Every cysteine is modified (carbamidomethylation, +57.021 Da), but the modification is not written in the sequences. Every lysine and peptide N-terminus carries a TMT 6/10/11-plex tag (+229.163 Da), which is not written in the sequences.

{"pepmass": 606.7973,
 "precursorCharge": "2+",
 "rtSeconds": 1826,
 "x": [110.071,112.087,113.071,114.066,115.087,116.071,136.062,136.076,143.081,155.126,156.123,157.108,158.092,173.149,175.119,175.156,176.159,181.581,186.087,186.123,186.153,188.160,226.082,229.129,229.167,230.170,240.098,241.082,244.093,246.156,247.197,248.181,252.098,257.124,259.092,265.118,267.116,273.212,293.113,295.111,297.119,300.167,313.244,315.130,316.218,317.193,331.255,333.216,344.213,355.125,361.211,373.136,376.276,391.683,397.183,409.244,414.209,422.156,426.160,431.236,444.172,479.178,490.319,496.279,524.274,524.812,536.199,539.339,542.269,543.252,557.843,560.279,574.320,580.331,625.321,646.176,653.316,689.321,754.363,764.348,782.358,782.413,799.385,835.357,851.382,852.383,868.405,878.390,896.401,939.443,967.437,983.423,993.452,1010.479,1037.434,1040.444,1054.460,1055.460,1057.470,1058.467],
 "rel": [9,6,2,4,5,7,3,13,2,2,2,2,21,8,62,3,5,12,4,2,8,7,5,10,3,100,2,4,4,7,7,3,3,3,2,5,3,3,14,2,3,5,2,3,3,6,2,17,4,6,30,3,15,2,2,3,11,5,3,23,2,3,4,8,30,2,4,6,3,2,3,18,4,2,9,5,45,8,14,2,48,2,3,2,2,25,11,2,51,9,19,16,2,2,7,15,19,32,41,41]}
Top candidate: MYEENAAR
Confidence in the match: 0.99
Also possible: none in contention
PTMs: only the fixed ones | Molecular formula: C48[13C]4H82N13[15N]O17S | Calculated monoisotopic mass: 1211.5808 Da | Precursor error: -0.6 ppm | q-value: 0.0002 | Neutral mass: 1211.580 Da | Order not fixed by the main ion series: none
Ions assigned: y1 = 175.119 | y2 = 246.156 | y3 = 317.193 | y4 = 431.236 | y5 = 560.279 | y6 = 689.321 | y7 = 852.383 | b1 = 361.211 | b2 = 524.274 | b3 = 653.316 | b4 = 782.358 | b5 = 896.401 | b6 = 967.437 | y1-H2O = 157.108 | y1-NH3 = 158.092 | y2-NH3 = 229.129 | y3-NH3 = 300.167 | y4-NH3 = 414.209 | y5-H2O = 542.269 | y5-NH3 = 543.252 | y7-NH3 = 835.357 | b4-H2O = 764.348 | b5-H2O = 878.390 | a1 = 333.216 | a2 = 496.279 | a3 = 625.321 | a4 = 754.363 | a5 = 868.405 | a6 = 939.443 | internal-AA-CO = 115.087 | internal-AA = 143.081 | internal-NA = 186.087 | internal-EN-H2O = 226.082 | internal-EE-H2O = 241.082 | internal-EN = 244.093 | internal-NAA = 257.124 | internal-EE = 259.092 | internal-YE-CO = 265.118 | internal-YE = 293.113 | internal-ENA-H2O = 297.119 | internal-ENA = 315.130 | internal-EEN-H2O = 355.125 | internal-EEN = 373.136 | internal-YEE = 422.156 | internal-EENA = 444.172 | internal-YEEN = 536.199 | imm R-NH3 = 112.087 | imm Y = 136.076 | tag ion = 230.170

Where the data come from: The sample derives from Plasmodium falciparum 3D7. The sample: strain: 3D7 DiCre PP7-HA:loxP; material: schizonts (saponin-lysed parasite pellet); medium: RPMI 1640 with Albumax II in human erythrocytes; extract: SMOAC phosphopeptide enrichment, basic reversed-phase fractionation; tmt channels: vehicle (DMSO) vs rapamycin-induced PP7 disruption, 5 each; fraction: fraction 4. Digest: trypsin. Recorded with HCD fragmentation (instrument: Orbitrap Eclipse).